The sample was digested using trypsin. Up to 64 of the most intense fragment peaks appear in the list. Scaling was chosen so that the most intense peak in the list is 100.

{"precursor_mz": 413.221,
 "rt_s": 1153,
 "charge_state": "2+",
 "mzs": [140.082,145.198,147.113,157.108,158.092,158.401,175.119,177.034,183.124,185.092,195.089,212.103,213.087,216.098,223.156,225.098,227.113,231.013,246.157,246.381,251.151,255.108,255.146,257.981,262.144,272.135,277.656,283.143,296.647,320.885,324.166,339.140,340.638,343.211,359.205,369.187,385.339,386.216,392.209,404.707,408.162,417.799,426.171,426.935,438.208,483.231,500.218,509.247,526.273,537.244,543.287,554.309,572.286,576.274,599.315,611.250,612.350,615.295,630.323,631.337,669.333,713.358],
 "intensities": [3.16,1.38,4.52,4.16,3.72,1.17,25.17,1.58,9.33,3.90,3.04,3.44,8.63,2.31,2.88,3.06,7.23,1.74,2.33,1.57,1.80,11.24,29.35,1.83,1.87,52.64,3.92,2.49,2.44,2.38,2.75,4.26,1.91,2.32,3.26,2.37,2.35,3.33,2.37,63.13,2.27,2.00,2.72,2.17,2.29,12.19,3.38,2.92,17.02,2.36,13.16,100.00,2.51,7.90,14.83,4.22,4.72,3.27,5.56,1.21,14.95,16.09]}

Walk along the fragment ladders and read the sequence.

The precursor at m/z 413.221, charge 2+, has a neutral mass of 824.427 Da.

With water plus a proton (19.018) as the starting point, the y ladder from the C-terminus reads:
y1 175.119: +156.101 = R
y3 343.211: +168.092 = possibly A + P (order not shown)
y5 554.309: +211.098 = possibly N + P (order not shown)
y6 669.333: +115.024 = D
Difference between MH+ and the last y ion: 156.10 = R

b fragments, read from the N-terminus, starting with one proton (1.007):
b2 272.135: +271.128 = possibly D + R (order not shown)
b3 369.187: +97.052 = P
b4 483.231: +114.044 = N
Taking water and the last b ion from MH+ leaves 324.19 = a gap of unknown composition

Combined: RDPN[168.092 Da]R. These steps give only the mass of each gap.

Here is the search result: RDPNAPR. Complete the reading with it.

The gap of 168.092 is AP, calculated 168.090.
Calculated mass 824.425 Da; observed 824.427 Da.

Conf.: firm
What each peak is: y1-H2O 157.108, y1-NH3 158.092, y1 175.119, int DP-CO 185.092, int PN 212.103, int DP 213.087, b2-NH3 255.108, y2-NH3 255.146, b2 272.135, y5++ 277.656, y3 343.211, b3 369.187, p-NH3++ 404.707, b4 483.231, b5-NH3 537.244, y5 554.309, y6 669.333